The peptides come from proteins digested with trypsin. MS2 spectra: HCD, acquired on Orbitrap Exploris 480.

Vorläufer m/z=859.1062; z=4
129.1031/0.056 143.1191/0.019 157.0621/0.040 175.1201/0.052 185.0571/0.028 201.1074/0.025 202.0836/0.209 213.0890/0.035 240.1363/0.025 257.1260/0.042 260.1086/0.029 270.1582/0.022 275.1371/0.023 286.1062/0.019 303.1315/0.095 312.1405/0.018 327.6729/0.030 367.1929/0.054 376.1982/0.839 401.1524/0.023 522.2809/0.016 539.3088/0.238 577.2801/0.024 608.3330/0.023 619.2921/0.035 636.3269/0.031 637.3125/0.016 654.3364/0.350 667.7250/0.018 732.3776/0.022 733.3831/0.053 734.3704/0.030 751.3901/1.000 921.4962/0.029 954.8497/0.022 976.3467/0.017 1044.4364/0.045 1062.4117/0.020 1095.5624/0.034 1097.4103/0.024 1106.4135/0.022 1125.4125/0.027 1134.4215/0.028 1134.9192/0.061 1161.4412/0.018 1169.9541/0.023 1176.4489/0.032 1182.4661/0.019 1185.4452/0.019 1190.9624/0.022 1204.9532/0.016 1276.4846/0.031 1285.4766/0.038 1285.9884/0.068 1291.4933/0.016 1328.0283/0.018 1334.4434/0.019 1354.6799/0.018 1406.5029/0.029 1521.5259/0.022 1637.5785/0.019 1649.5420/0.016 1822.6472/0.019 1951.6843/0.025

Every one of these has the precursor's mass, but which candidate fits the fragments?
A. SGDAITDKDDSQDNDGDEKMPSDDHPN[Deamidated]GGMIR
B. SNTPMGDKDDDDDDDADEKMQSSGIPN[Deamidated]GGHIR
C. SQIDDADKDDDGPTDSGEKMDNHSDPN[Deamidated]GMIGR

Choose B, SNTPMGDKDDDDDDDADEKMQSSGIPN[Deamidated]GGHIR. How many b and y ions match? 2 for A, 22 for B and 1 for C.

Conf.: firm, 99%
Marked peaks:
  175.1201 y1
  185.0571 b2-NH3
  202.0836 b2
  213.0890 int(PN[Deamidated])
  260.1086 int(MQ)
  270.1582 y5++
  275.1371 a3
  286.1062 b3-NH3
  303.1315 b3
  327.6729 y6++
  376.1982 y7++
  401.1524 int(PMGD)
  522.2809 y5-NH3
  539.3088 y5
  577.2801 int(PN[Deamidated]GGHI)
  637.3125 y6-NH3
  654.3364 y6
  733.3831 y14-NH3++
  734.3704 y7-NH3
  751.3901 y7
  921.4962 y9
  976.3467 b18++
  1044.4364 y29+++
  1095.5624 y11
  1097.4103 b20-NH3++
  1161.4412 b21-NH3++
  1169.9541 b21++
  1176.4489 b11
  1204.9532 b22-NH3++
  1276.4846 b24-H2O++
  1285.4766 b24++
  1285.9884 b24++ iso1
  1291.4933 b12
  1354.6799 y13
  1406.5029 b13
  1521.5259 b14
  1822.6472 b17
  1951.6843 b18